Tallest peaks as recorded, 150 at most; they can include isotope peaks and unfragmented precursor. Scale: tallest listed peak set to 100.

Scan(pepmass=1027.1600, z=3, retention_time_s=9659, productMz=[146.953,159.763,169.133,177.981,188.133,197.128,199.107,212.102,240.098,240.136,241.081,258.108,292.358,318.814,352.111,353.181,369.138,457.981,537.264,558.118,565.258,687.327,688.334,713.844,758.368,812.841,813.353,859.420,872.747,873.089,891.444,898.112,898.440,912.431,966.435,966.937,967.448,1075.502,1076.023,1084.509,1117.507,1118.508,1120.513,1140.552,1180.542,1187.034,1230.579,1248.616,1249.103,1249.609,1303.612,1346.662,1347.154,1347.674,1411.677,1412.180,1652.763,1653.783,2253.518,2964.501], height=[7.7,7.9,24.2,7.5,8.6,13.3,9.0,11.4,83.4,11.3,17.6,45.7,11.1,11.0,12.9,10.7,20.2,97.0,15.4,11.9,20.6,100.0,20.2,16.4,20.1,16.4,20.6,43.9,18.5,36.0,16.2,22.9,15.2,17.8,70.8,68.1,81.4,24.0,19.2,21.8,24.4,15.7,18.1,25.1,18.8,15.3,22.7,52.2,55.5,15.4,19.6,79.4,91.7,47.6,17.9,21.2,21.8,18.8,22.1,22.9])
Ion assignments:
687.327 y6
758.368 y7
859.420 y8
1117.507 y10
1230.579 y11
1140.552 y20^2
1248.616 y22^2
1346.662 y24^2
898.112 y24^3
258.108 b2
912.431 b8
713.844 b12^2
1652.763 b14
1075.502 y19-NH3^2
240.098 b2-H2O
241.081 b2-NH3
369.138 b3-H2O
565.258 b5-H2O
169.133 internal-PV-CO
197.128 internal-PV
688.334 y6 13C
898.440 y24^3 13C
1118.508 y10 13C
1347.154 y24^2 13C
Ranking:
- EQEPVSEIQEEKPEPVLEETAPEDAQK via the M+1 peak (prob. 0.90)
Modifications: none; Protein: Ras GTPase-activating protein-binding protein 1 (G3BP1, Q13283); Organism: Homo sapiens; Stretches of unproven order: E1-Q2, P4-V5, S6-E7, Q9-K12, P13-E14, P15-V16, P22-K27

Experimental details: Sample origin: Homo sapiens. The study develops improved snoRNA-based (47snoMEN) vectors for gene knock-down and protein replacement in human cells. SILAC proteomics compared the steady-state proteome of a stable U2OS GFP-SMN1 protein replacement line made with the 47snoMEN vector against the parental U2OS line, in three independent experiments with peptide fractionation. The sample: strain: U2OS; material: whole cell lysate; method: SILAC (light vs heavy arginine), Q Exactive Top10 DDA. The fragments were produced by HCD.